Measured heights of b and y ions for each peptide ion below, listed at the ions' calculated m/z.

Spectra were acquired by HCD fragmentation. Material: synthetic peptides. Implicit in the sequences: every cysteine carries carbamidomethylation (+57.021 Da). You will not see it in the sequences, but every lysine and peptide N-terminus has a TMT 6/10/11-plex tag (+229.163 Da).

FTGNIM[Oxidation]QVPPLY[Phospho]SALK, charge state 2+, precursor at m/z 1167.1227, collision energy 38
376.28,1000 = y1
377.24,330 = b1
478.29,230 = b2
489.36,330 = y2
535.31,130 = b3
560.40,220 = y3
599.33,110 = y8^2
647.43,250 = y4
649.35,610 = b4
762.43,390 = b5
890.46,100 = y5
909.47,100 = b6
1003.54,40 = y6
1037.53,240 = b7
1136.60,230 = b8
1197.65,700 = y8
1296.72,30 = y9

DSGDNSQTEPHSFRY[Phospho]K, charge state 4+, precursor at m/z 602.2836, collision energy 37
345.20,50 = b1
376.28,20 = y1
382.86,50 = y6^3
388.21,10 = y3^2
415.21,130 = y7^3
432.23,60 = b2
461.74,30 = y4^2
489.25,160 = b3
505.26,190 = y5^2
573.79,150 = y6^2
604.28,520 = b4
619.31,20 = y2
622.31,1000 = y7^2
686.83,60 = y8^2
718.32,320 = b5
737.36,480 = y9^2
805.35,130 = b6
844.90,30 = y11^2
933.41,40 = b7
1009.51,20 = y5

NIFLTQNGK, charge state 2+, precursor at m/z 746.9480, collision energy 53
344.21,1000 = b1
376.28,50 = y1
433.30,60 = y2
457.30,250 = b2
547.34,30 = y3
604.37,110 = b3
717.45,20 = b4

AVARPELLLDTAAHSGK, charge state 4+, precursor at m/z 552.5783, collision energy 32
301.21,10 = b1
314.21,80 = b4^2
329.20,430 = y4^2
364.72,80 = y5^2
376.28,50 = y1
400.23,20 = y6^2
427.26,40 = b6^2
433.30,430 = y2
450.76,240 = y7^2
483.80,20 = b7^2
508.27,20 = y8^2
520.33,1000 = y3
527.63,10 = y13^3
540.34,70 = b8^2
563.33,200 = b14^3
564.81,40 = y9^2
592.34,150 = b15^3
596.88,80 = b9^2
611.35,20 = b16^3
621.36,30 = y10^2
654.40,580 = b10^2
657.39,150 = y4
677.90,20 = y11^2
704.92,270 = b11^2
728.43,30 = y5
740.44,500 = b12^2
775.96,850 = b13^2
790.95,30 = y13^2

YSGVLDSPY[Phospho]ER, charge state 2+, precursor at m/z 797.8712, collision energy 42
175.12,840 = y1
304.16,60 = y2
393.23,320 = b1
480.27,140 = b2
537.29,330 = b3
636.36,390 = b4
644.24,180 = y4
731.28,1000 = y5
749.44,130 = b5
846.30,60 = y6
864.47,470 = b6
951.50,140 = b7
959.39,60 = y7
1115.48,30 = y9
1202.51,70 = y10

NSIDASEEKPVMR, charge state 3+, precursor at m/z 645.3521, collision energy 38
175.12,280 = y1
344.21,170 = b1
430.27,1000 = y5^2
431.25,120 = b2
494.79,430 = y6^2
544.33,110 = b3
559.32,60 = y7^2
638.35,530 = y9^2
659.36,510 = b4
695.86,100 = y10^2
730.39,190 = b5
752.41,90 = y11^2
795.92,160 = y12^2
817.43,170 = b6
859.54,100 = y5
880.47,120 = b12^2
946.47,240 = b7
1075.51,240 = b8

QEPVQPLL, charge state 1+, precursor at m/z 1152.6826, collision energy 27
245.19,10 = y2
342.24,40 = y3
358.23,80 = b1
470.30,20 = y4
487.27,480 = b2
584.32,40 = b3
666.42,110 = y6
683.39,260 = b4
795.46,40 = y7
811.45,1000 = b5
908.50,30 = b6
1021.59,190 = b7

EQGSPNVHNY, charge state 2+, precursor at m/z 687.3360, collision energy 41
182.08,20 = y1
296.12,30 = y2
433.18,80 = y3
539.78,30 = b8^2
631.32,520 = b4
728.38,50 = b5
842.42,1000 = b6
941.49,300 = b7

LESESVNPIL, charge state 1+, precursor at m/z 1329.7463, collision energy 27
342.24,30 = y3
343.25,40 = b1
456.28,30 = y4
472.30,70 = b2
559.33,50 = b3
688.37,160 = b4
775.40,230 = b5
874.47,500 = b6
987.50,10 = y9
988.51,1000 = b7
1085.57,90 = b8
1198.65,310 = b9

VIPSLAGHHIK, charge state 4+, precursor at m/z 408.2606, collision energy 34
297.85,10 = y6^3
329.24,690 = b1
376.28,510 = y1
382.24,150 = y4^2
396.91,20 = y9^3
410.75,100 = y5^2
442.32,1000 = b2
446.27,400 = y6^2
489.36,490 = y2
502.81,180 = b8^2
546.33,280 = y8^2
594.86,70 = y9^2
626.42,600 = y3
739.49,20 = b5
820.50,20 = y5